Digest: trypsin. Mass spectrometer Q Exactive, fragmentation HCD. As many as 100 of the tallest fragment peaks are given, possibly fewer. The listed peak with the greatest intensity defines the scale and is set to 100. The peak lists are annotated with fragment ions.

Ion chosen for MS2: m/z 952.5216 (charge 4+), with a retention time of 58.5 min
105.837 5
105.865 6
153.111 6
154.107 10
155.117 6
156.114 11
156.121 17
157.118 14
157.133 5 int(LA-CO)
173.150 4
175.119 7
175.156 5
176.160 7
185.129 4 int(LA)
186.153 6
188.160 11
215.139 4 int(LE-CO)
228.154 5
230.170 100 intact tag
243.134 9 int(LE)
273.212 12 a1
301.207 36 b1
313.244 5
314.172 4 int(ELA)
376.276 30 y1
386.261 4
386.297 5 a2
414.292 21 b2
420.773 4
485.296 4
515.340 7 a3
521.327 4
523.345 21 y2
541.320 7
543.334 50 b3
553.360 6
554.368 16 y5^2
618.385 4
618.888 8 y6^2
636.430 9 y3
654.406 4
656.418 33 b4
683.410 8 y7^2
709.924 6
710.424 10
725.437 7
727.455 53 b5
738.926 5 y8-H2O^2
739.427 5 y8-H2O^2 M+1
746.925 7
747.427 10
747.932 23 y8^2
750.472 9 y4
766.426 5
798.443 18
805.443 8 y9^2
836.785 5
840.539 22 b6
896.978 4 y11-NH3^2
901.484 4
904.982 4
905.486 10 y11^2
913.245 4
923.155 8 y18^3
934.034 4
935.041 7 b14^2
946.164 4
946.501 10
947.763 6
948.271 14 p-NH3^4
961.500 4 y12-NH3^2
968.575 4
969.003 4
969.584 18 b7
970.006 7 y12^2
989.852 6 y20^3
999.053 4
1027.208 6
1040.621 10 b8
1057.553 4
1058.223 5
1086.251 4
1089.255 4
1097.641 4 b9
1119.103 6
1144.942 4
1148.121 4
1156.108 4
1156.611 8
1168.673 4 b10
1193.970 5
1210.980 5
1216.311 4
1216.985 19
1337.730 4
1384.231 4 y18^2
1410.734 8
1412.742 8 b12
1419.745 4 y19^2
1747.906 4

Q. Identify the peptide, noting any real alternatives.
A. (tmt)-ALELAIEAGAEDVK(tmt)EAEDEEEK(tmt)NLFK(tmt)
Estimated confidence: 0.99
Close rivals: -

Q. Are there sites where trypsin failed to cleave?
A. 2 skipped, after K14 and K22.